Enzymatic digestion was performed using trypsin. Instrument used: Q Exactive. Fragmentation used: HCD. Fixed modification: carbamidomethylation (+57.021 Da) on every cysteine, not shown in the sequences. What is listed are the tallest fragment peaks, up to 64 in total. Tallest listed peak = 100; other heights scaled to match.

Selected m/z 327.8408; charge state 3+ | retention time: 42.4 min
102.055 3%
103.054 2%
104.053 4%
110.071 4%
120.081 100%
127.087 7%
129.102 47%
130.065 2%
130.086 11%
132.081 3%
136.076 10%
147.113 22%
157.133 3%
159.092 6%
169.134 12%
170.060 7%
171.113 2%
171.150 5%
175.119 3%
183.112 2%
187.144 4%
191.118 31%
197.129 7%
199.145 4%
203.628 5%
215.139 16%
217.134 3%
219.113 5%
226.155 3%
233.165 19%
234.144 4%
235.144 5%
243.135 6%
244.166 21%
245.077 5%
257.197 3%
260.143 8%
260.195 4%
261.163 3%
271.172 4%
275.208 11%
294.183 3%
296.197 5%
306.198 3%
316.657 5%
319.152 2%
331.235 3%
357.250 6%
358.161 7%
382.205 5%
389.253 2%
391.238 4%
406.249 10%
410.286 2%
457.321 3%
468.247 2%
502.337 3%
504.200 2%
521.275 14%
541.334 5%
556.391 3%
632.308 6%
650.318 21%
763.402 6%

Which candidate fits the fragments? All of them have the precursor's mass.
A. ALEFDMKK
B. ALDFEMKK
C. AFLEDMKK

Chosen: C (AFLEDMKK). The b and y ion matches total 5 for A, 4 for B and 9 for C.

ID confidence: 99%
Assignments: y1 +K (147.113), y2 +K (275.208), y3 +M (406.249), y3^2+ (203.628), y4 +D (521.275), y5 +E (650.318), y6 +L (763.402), y6^2+ (382.205), b2 +AF (219.113), y1-H2O (129.102), y1-NH3 (130.086), y2-H2O (257.197), y5-H2O (632.308), y5-H2O^2+ (316.657), a2 (191.118), internal-LE-CO (215.139), internal-LE (243.135), internal-ED (245.077), internal-MK (260.143), internal-LED (358.161), immonium E (102.055), immonium M (104.053), immonium F (120.081)